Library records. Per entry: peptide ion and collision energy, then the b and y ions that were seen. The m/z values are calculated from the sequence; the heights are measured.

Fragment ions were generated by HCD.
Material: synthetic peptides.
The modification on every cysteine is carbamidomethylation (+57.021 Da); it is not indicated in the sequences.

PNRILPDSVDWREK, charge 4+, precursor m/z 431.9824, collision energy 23
147.113 50 y1
184.606 30 b3^2
241.148 150 b4^2
297.690 589 b5^2
309.672 999 y4^2
346.216 40 b6^2
367.185 40 y5^2
368.204 50 b3
377.852 300 y9^3
403.730 100 b7^2
416.719 20 y6^2
447.246 140 b8^2
460.235 140 y7^2
481.288 150 b4
496.780 20 b9^2
505.276 30 y12^3
517.749 110 y8^2
526.939 30 b13^3
543.290 240 y13^3
554.293 270 b10^2
566.275 929 y9^2
594.372 220 b5
618.336 60 y4
622.817 20 y10^2
733.363 80 y5
806.452 10 b7
893.484 10 b8
919.463 20 y7
1034.490 10 y8

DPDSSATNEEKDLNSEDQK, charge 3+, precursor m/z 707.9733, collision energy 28
147.113 60 y1
213.087 360 b2
275.171 310 y2
328.114 470 b3
390.198 80 y3
415.146 220 b4
502.178 70 b5
519.241 30 y4
538.765 80 y9^2
573.215 70 b6
603.286 90 y10^2
606.273 130 y5
645.260 70 b12^2
667.807 40 y11^2
674.263 50 b7
701.802 30 b13^2
720.316 210 y6
724.829 180 y12^2
758.824 10 b14^2
775.352 440 y13^2
788.306 30 b8
810.871 659 y14^2
833.400 90 y7
854.387 899 y15^2
866.861 50 b16^2
897.903 909 y16^2
917.348 40 b9
924.374 60 b17^2
948.427 170 y8
955.417 999 y17^2
1003.943 20 y18^2
1046.391 40 b10
1076.522 60 y9
1174.486 30 b11
1205.564 30 y10

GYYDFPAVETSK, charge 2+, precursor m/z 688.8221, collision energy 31
147.113 10 y1
221.092 160 b2
234.145 40 y2
335.193 110 y3
366.200 70 y7^2
384.155 50 b3
439.735 50 y8^2
464.235 150 y4
499.182 60 b4
563.304 90 y5
634.341 90 y6
646.251 30 b5
731.393 999 y7
878.462 320 y8
993.489 350 y9
1156.552 180 y10

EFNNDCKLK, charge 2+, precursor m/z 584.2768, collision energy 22
147.113 759 y1
260.197 420 y2
277.118 400 b2
388.292 100 y3
389.200 30 y6^2
391.161 110 b3
446.221 869 y7^2
505.204 30 b4
519.755 999 y8^2
548.323 589 y4
620.231 250 b5
663.349 300 y5
777.392 390 y6
891.435 869 y7
908.357 90 b7
1021.441 410 b8

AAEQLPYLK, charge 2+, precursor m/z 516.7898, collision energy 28
143.081 440 b2
147.113 210 y1
260.197 100 y2
260.660 30 y4^2
272.124 110 b3
381.231 30 y6^2
400.183 100 b4
423.260 70 y3
445.753 80 y7^2
481.271 60 y8^2
513.267 80 b5
520.313 999 y4
633.397 370 y5
761.456 410 y6
886.467 30 b8
890.498 480 y7
961.535 60 y8

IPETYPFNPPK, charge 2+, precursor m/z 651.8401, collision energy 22
211.144 60 b2
244.166 20 y2
340.187 50 b3
341.218 120 y3
350.195 10 y6^2
441.234 30 b4
546.772 10 y9^2
595.298 999 y10^2
604.298 60 b5
699.382 180 y6
862.446 50 y7
962.462 40 b8
963.493 90 y8
1092.536 80 y9
1189.589 30 y10

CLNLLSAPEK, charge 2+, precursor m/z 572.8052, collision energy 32
147.113 340 y1
274.122 410 b2
276.155 90 y2
373.208 999 y3
388.165 549 b3
444.245 320 y4
501.249 170 b4
531.277 549 y5
644.361 529 y6
757.445 400 y7
871.488 839 y8
984.572 70 y9

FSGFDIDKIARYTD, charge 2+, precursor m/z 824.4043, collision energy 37
134.045 30 y1
235.108 430 b2
292.129 370 b3
398.156 50 y3
433.740 40 y7^2
439.198 30 b4
491.254 40 y8^2
547.796 70 y9^2
554.257 270 y4
605.309 100 y10^2
625.294 709 y5
625.830 20 b11^2
667.309 20 b6
678.843 30 y11^2
707.362 80 b12^2
738.378 629 y6
750.870 100 y13^2
782.336 20 b7
866.473 999 y7
981.500 799 y8
1094.584 400 y9
1209.611 340 y10
1356.679 50 y11
1413.716 120 b12
1500.733 50 y13

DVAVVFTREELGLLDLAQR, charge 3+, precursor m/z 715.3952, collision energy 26
175.119 42 y1
215.103 263 b2
286.140 494 b3
303.178 53 y2
358.208 32 y6^2
374.215 126 y3
385.208 379 b4
414.751 21 y7^2
484.277 126 b5
487.299 137 y4
573.793 42 b10^2
602.326 410 y5
630.335 42 b11^2
631.345 32 b6
658.846 126 b12^2
706.896 53 y12^2
715.410 484 y6
732.393 21 b7
757.420 105 y13^2
828.494 74 y7
830.954 547 y14^2
880.489 999 y15^2
885.515 252 y8
888.494 21 b8
921.504 11 b17^2
930.023 358 y16^2
965.541 558 y17^2
998.599 53 y9
1017.536 21 b9
1127.642 11 y10
1146.579 116 b10
1256.684 11 y11
1259.663 53 b11
1316.684 168 b12
1429.769 53 b13

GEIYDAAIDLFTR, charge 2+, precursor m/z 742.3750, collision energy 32
175.119 90 y1
187.071 360 b2
276.167 90 y2
300.155 380 b3
423.235 100 y3
463.219 30 b4
536.319 380 y4
578.246 20 b5
649.283 30 b6
651.346 420 y5
720.320 40 b7
764.430 450 y6
833.404 10 b8
835.467 659 y7
906.504 679 y8
1021.531 999 y9
1184.595 879 y10
1297.679 80 y11

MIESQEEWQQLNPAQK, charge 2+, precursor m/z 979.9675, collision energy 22
147.113 39 y1
245.132 79 b2
275.171 105 y2
374.174 92 b3
443.261 999 y4
557.304 408 y5
589.265 53 b5
670.388 184 y6
718.308 105 b6
793.384 131 y13^2
798.447 197 y7
847.350 131 b7
857.905 158 y14^2
926.505 263 y8
1033.430 145 b8
1112.585 250 y9
1161.488 131 b9
1241.627 210 y10
1289.547 171 b10
1370.670 223 y11
1402.631 263 b11
1498.729 92 y12
1516.674 342 b12
1585.760 79 y13